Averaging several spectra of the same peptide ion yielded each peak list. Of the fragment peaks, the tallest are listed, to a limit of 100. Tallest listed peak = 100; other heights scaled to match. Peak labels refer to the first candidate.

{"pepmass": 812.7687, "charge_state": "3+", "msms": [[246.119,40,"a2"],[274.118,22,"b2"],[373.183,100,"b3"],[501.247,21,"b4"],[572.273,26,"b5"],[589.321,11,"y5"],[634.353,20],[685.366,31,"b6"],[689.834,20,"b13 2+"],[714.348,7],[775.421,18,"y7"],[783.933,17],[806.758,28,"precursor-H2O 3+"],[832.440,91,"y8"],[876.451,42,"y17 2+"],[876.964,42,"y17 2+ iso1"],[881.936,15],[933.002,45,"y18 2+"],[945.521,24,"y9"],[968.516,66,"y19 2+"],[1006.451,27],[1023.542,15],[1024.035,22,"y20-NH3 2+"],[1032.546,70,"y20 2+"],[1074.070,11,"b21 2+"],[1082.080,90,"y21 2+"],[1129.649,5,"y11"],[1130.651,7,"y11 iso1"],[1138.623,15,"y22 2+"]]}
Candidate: C(cam)LVQALDAGLEHALLGSVVTVDR
Probability correct: 99%
Elemental formula: C105H178N30O34S
Explained intensity: 89%
Bonds covered: 13 of 22

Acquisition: The sample was obtained from Zea mays. The spectra were recorded with CID fragmentation.